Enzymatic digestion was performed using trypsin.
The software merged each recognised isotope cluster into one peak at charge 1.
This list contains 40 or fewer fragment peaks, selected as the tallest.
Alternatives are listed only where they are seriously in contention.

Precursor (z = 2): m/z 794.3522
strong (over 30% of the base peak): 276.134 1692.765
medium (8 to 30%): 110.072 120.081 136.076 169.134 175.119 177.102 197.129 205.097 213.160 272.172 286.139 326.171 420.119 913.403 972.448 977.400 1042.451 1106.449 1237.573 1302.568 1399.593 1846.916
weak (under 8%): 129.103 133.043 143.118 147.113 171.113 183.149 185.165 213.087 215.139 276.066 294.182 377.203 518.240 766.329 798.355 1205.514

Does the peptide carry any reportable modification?
The answer is yes: oxidation on M9.

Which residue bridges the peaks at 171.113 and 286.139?
With a residue mass of 115.027, aspartate (D) matches the gap of 115.026.

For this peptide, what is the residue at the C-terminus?
R, that is, arginine.

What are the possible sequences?
IGDPVEFEM[Oxidation]TYDR, probability 99%

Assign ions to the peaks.
120.081 = F immonium | 136.076 = Y immonium | 143.118 = a2+ | 171.113 = b2+ | 175.119 = y1+ | 286.139 = b3+ | 326.171 = internal PVE | 913.403 = y7-CH4SO+ | 977.400 = y7+ | 1042.451 = y8-CH4SO+ | 1106.449 = y8+ | 1205.514 = y9+ | 1302.568 = y10+ | 1399.593 = y11-H2O+